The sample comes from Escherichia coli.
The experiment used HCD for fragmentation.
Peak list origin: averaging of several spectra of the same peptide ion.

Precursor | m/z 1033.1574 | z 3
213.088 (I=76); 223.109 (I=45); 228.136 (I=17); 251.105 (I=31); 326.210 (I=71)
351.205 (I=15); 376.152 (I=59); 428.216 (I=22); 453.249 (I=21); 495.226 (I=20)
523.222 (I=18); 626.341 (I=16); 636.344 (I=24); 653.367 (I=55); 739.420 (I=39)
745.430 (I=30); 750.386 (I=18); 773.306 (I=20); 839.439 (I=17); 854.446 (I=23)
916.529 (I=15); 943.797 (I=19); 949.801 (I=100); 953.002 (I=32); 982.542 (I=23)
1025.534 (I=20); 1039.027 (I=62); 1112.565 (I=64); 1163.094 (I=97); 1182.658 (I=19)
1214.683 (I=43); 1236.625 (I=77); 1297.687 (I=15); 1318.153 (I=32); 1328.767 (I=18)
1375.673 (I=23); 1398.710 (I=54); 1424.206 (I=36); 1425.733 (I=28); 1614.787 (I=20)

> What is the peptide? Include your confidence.
YSPDYFTFGDVQHDKDTVKDLGFAGFK
Confidence: 0.99
Other contenders: none

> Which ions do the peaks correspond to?
213.088 [PD internal], 223.109 [a2], 228.136 [VQ internal], 251.105 [b2], 351.205 [y3], 376.152 [PDY internal], 523.222 [PDYF internal], 626.341 [y6], 739.420 [y7], 839.439 [y15²⁺], 854.446 [y8], 949.801 [y25³⁺], 953.002 [y17²⁺], 982.542 [y9], 1039.027 [y19²⁺], 1112.565 [y20²⁺], 1163.094 [y21²⁺], 1182.658 [y11], 1236.625 [y22²⁺], 1297.687 [y12], 1318.153 [y23²⁺], 1375.673 [y24²⁺], 1424.206 [y25²⁺]